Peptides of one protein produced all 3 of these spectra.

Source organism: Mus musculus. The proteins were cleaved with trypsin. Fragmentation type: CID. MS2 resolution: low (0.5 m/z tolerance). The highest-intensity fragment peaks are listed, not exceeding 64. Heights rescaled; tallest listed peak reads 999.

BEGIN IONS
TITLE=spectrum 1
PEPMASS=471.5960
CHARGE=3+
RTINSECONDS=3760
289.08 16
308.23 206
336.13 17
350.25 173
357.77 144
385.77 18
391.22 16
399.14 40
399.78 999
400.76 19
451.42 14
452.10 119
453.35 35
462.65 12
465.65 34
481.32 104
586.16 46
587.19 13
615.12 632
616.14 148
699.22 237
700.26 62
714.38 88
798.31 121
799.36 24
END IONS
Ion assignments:
- 452.10: y3
- 615.12: y4
- 308.23: y4++
- 714.38: y5
- 357.77: y5++
- 586.16: b3
- 699.22: b4
- 350.25: b4++
- 798.31: b5
- 399.78: b5++
- 481.32: b6++
- 465.65: prec-H2O+++
- 587.19: b3 iso1
- 616.14: y4 iso1
- 700.26: b4 iso1
- 799.36: b5 iso1
Suggested sequence: [TMT6plex]-LENLVYYNR
Confidence: high, 99%

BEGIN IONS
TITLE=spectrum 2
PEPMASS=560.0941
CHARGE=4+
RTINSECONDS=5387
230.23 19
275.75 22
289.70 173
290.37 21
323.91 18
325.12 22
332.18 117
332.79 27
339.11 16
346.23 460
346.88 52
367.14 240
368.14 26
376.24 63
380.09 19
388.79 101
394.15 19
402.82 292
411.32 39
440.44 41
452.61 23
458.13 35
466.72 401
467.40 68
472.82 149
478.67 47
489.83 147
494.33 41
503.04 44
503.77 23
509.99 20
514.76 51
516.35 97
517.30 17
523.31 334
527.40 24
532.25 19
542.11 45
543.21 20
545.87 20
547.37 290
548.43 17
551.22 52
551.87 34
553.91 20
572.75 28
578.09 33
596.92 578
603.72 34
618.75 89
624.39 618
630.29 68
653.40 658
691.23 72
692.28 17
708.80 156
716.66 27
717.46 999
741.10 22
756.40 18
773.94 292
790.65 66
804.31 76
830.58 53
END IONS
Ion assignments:
- 376.24: y1
- 489.83: y6++
- 547.37: y7++
- 596.92: y8++
- 653.40: y9++
- 717.46: y10++
- 773.94: y11++
- 516.35: y11+++
- 830.58: y12++
- 624.39: y14+++
- 367.14: b1
- 578.09: b3
- 289.70: b3++
- 691.23: b4
- 346.23: b4++
- 804.31: b5
- 402.82: b5++
- 466.72: b6++
- 523.31: b7++
- 572.75: b8++
- 630.29: b9++
- 708.80: y10-NH3++ or y10-H2O++
- 368.14: b1 iso1
- 692.28: b4 iso1
Suggested sequence: [TMT6plex]-HPNILQLVDVFVTRK[TMT6plex]
Confidence: high, 99%

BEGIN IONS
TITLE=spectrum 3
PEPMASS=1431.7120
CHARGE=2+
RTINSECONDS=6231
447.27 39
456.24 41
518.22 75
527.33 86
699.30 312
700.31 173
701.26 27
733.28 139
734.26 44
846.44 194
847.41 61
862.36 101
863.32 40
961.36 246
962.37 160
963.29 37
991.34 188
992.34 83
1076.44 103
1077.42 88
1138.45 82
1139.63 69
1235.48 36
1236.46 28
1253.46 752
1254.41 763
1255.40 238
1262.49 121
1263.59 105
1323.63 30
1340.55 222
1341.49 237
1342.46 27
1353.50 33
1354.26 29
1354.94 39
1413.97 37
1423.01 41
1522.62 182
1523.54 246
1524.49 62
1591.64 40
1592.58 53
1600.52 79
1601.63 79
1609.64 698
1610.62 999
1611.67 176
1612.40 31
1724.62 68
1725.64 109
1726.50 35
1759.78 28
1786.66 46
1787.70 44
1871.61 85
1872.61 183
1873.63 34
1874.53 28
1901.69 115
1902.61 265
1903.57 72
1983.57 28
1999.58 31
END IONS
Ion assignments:
- 447.27: y2
- 518.22: y3
- 733.28: y5
- 846.44: y6
- 961.36: y7
- 1076.44: y8
- 1262.49: y9
- 1522.62: y11
- 1609.64: y12
- 1724.62: y13
- 1871.61: y14
- 456.24: b2
- 527.33: b3
- 699.30: b5
- 862.36: b6
- 991.34: b7
- 1138.45: b8
- 1253.46: b9
- 1340.55: b10
- 1600.52: b12
- 1786.66: b13
- 1901.69: b14
- 1591.64: y12-H2O
- 1592.58: y12-NH3
- 1235.48: b9-H2O
- 700.31: b5 iso1
- 734.26: y5 iso1
- 847.41: y6 iso1
- 863.32: b6 iso1
- 962.37: y7 iso1
- 992.34: b7 iso1
- 1077.42: y8 iso1
- 1139.63: b8 iso1
- 1263.59: y9 iso1
- 1601.63: b12 iso1
- 1787.70: b13 iso1
Suggested sequence: [TMT6plex]-ILAGDYEFDSPYWDDISQAAK[TMT6plex]
Confidence: high, 99%

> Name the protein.
CaM kinase-like vesicle-associated protein (Camkv, Q3UHL1).

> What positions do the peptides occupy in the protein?
HPNILQLVDVFVTRK (79-93), LENLVYYNR (148-156), ILAGDYEFDSPYWDDISQAAK (240-260).

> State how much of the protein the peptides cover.
Residues covered: 45; residues in the protein: 512; coverage: 9%.